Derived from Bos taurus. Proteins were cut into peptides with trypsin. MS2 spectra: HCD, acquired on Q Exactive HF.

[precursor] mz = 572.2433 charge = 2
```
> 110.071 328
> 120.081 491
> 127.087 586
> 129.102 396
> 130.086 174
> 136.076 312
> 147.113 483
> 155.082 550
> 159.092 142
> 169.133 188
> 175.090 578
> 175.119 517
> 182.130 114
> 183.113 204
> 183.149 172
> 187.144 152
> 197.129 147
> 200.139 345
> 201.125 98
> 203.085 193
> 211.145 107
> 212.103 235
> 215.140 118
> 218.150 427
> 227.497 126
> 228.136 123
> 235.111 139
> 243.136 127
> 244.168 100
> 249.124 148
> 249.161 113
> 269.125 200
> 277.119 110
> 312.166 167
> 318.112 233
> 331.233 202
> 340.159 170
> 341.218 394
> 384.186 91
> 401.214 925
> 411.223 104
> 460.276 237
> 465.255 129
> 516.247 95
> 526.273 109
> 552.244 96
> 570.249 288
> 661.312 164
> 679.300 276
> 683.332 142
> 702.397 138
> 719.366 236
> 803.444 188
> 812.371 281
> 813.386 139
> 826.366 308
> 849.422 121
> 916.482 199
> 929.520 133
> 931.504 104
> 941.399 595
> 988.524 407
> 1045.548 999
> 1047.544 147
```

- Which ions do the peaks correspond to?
  y1 (175.119), y3 (401.214), y4 (516.247), y5 (679.300), y5^2 (340.159), y6 (826.366), y7 (941.399), b2 (203.085), b3 (318.112), y3-NH3 (384.186), a2 (175.090), imm. F (120.081), imm. Y (136.076)

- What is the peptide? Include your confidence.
  AMDFYDPER (99%)

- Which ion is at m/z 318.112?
  m/z 318.112 = b3; the first 3 residues (AMD), charge 1+.